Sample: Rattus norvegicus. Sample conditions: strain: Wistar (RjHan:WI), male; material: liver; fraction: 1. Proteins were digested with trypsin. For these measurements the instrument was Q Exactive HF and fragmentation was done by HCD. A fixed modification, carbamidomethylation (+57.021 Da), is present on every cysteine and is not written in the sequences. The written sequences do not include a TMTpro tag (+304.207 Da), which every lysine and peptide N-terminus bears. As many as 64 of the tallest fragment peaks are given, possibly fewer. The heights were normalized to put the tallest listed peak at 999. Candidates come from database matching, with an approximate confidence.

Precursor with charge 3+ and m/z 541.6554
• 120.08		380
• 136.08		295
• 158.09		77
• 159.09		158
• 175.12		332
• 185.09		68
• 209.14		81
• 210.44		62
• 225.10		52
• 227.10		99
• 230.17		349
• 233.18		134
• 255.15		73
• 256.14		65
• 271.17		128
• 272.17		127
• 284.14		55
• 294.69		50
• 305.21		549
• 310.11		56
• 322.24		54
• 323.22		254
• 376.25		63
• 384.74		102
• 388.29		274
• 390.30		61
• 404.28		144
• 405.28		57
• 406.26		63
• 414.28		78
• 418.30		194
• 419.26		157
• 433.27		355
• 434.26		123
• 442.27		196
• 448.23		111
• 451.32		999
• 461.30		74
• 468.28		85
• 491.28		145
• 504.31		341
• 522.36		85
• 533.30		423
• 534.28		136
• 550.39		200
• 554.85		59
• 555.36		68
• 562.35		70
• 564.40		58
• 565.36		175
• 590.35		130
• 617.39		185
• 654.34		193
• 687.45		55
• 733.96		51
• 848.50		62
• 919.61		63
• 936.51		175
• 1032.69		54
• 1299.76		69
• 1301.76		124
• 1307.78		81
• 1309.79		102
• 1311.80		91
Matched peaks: 120.08 (immonium F) | 305.21 (intact tag) | 310.11 (internal GDH) | 405.28 (a1) | 433.27 (b1) | 451.32 (y1) | 504.31 (b2) | 550.39 (y2) | 617.39 (b3) | 687.45 (y3) | 936.51 (b6)
Interpretation: QALFGDHVK, probability 99%
PTMs: only the fixed ones
Calculated monoisotopic mass: 1621.9437 Da
Intensity explained: 34%
Protein: Monoacylglycerol lipase ABHD2 (Abhd2, A0A0G2K337)
Observed mass: 1621.944 Da